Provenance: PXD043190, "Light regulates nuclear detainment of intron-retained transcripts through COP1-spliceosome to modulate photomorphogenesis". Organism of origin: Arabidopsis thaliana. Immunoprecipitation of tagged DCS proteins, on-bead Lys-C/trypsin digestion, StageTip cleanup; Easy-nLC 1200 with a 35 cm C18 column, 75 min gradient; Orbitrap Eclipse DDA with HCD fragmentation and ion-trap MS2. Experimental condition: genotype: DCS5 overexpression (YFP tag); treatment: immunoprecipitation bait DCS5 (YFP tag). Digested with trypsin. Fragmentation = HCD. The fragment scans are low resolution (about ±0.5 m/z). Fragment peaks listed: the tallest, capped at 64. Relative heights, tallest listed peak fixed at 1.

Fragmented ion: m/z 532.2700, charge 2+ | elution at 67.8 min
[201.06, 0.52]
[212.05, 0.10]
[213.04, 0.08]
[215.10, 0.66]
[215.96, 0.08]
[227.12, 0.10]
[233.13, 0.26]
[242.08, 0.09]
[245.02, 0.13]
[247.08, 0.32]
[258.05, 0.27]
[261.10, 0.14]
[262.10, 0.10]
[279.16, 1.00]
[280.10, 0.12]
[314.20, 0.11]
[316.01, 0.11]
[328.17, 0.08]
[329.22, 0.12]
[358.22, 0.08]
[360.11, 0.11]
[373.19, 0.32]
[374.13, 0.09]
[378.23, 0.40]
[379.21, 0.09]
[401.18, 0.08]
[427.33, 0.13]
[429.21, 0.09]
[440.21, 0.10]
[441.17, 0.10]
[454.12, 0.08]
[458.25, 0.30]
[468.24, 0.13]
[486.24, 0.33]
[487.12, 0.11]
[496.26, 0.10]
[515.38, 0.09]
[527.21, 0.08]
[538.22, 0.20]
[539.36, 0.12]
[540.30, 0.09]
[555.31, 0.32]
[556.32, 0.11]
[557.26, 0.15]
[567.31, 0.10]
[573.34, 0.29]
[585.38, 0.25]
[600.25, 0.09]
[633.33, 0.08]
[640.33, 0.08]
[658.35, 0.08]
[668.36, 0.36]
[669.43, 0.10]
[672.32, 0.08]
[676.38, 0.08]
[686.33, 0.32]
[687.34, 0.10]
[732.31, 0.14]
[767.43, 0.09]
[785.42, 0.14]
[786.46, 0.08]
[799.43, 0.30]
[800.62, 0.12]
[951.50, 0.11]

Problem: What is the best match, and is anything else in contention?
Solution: SIGAEDIVM(ox)L [secure, 99%]

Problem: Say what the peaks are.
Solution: 279.16: y2, 378.23: y3, 201.06: b2, 258.05: b3, 329.22: b4, 458.25: b5, 573.34: b6, 686.33: b7, 785.42: b8, 261.10: y2-H2O, 360.11: y3-H2O, 440.21: b5-H2O, 555.31: b6-H2O, 668.36: b7-H2O, 767.43: b8-H2O, 658.35: a7, 379.21: y3 isotope, 556.32: b6-H2O isotope, 669.43: b7-H2O isotope, 687.34: b7 isotope, 786.46: b8 isotope

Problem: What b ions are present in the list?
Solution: b2, b3, b4, b5, b6, b7 and b8.

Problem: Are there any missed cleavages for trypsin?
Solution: There are none.

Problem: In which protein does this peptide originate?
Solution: CobW C-terminal domain-containing protein (At1g80480, A0A654ESB2), residues 139 to 148; number of other genes with the same peptide: 2.